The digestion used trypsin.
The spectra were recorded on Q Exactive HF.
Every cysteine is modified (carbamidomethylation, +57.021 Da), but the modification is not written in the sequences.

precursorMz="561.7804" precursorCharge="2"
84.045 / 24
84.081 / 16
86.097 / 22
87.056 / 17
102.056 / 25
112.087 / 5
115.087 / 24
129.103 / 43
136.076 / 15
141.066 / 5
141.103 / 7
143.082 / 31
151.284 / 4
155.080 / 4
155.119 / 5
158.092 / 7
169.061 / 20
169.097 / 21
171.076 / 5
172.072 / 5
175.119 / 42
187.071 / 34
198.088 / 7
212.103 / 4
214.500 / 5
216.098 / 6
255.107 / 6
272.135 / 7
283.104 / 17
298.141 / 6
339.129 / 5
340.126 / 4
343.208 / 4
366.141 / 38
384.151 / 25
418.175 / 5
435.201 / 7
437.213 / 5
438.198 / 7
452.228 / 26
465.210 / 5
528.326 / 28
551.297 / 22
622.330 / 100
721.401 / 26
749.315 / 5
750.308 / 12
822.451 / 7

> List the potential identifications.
{"EGNTVAVYNR": "confident"}

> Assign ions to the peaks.
84.045 imm. E-H2O | 87.056 imm. N | 102.056 a1 | 112.087 imm. R-NH3 | 136.076 imm. Y | 158.092 y1-NH3 | 169.061 b2-H2O | 172.072 internal GN | 175.119 y1 | 187.071 b2 | 198.088 internal NT-H2O | 216.098 internal NT | 272.135 y2-NH3 | 283.104 b3-H2O | 384.151 b4-H2O | 435.201 y3-NH3 | 452.228 y3 | 551.297 y4 | 622.330 y5 | 721.401 y6 | 822.451 y7